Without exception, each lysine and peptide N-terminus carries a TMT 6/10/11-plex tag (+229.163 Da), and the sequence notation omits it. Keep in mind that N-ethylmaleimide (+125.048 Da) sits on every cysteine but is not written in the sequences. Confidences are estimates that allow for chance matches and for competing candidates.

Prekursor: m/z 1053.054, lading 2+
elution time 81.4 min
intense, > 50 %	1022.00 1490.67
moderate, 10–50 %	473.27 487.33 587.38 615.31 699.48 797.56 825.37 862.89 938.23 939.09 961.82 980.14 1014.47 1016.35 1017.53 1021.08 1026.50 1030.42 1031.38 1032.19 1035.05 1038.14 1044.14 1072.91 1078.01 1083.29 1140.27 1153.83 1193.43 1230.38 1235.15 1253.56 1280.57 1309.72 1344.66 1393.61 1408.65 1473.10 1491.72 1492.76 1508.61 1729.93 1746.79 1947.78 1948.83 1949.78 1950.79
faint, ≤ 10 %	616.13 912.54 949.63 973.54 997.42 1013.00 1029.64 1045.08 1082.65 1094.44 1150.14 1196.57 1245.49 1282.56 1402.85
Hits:
  EQQPLSCLSSVQLYR (99%)
Modified residues: only the fixed ones
Molecular formula: C89[13C]4H150N23[15N]O29S
Calculated mass: 2104.0826 Da
Bond coverage: 7 of 14
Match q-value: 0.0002
Species: Mus musculus
Neutral mass: 2104.093 Da
Ions assigned: 1193.43 [y9] | 1280.57 [y10] | 1393.61 [y11] | 1490.67 [y12] | 1746.79 [y14] | 487.33 [b2] | 615.31 [b3] | 825.37 [b5] | 912.54 [b6] | 1253.56 [b8] | 1508.61 [b11-H2O] | 587.38 [a3] | 1044.14 [precursor-H2O²⁺] | 616.13 [b3 iso1] | 1491.72 [y12 iso1]

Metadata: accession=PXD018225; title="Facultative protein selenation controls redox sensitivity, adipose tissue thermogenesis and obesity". The sample derives from Mus musculus. Protein cleavage by trypsin. The spectra come from LTQ Orbitrap Velos, and fragmentation was by CID. Expect fragment mass errors of up to 0.5 m/z.